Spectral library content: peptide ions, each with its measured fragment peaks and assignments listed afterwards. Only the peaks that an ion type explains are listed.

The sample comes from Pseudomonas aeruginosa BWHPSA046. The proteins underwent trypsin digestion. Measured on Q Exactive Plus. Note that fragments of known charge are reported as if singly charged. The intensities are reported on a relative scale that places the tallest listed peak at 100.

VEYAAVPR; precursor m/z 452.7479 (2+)
(70.0659,7) [imm(P)]
(72.0815,68) [imm(V)]
(84.0450,3) [imm(E-H2O)]
(102.0554,9) [imm(E)]
(136.0758,26) [imm(Y)]
(175.1190,9) [y1]
(201.1235,51) [a2]
(207.1126,8) [int. YA-CO]
(229.1183,39) [b2]
(235.1077,7) [int. YA]
(255.1454,13) [y2-NH3]
(272.1717,13) [y2]
(306.1454,5) [int. YAA]
(371.2401,9) [y3]
(392.1813,3) [b3]
(442.2773,33) [y4]
(513.3146,39) [y5]
(676.3775,100) [y6]
(787.4098,3) [y7-H2O]
(805.4185,16) [y7]
Probability correct: 99%

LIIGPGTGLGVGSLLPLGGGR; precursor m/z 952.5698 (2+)
(175.1198,10) [y1]
(199.1808,16) [a2]
(227.1760,22) [b2]
(346.1828,8) [y4]
(556.3201,89) [y6]
(652.4094,6) [b7]
(669.4016,14) [y7]
(830.4732,7) [y19-H2O 2+]
(869.5273,6) [y9]
(926.5450,69) [y10]
(1082.6340,84) [y12]
(1195.7251,7) [y13]
(1252.7384,47) [y14]
(1353.7889,11) [y15]
(1410.8132,6) [y16]
(1507.8582,100) [y17]
(1564.8816,72) [y18]
(1677.9651,25) [y19]
Probability correct: 99%

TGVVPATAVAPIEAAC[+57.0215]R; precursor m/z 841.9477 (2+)
(159.0760,4) [b2]
(169.0973,6) [int. PA]
(175.1185,11) [y1]
(258.1444,46) [b3]
(341.1825,10) [int. PATA]
(357.2142,4) [b4]
(440.2467,4) [int. PATAV]
(654.8357,10) [y13-H2O 2+]
(663.8517,8) [y13 2+]
(816.4026,39) [y7]
(887.4399,34) [y8]
(986.5041,22) [y9]
(1158.5938,9) [y11]
(1326.6820,100) [y13]
Probability correct: 99%

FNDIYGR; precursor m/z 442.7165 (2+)
(86.0969,100) [imm(L/I)]
(120.0808,91) [imm(F)]
(136.0754,8) [imm(Y)]
(175.1188,21) [y1]
(232.1398,8) [y2]
(245.0917,6) [b2-NH3]
(262.1179,8) [b2]
(377.1438,5) [b3]
(378.1792,4) [y3-NH3]
(395.2030,31) [y3]
(508.2873,17) [y4]
(623.3134,33) [y5]
(720.3284,7) [y6-NH3]
(737.3563,20) [y6]
Probability correct: 99%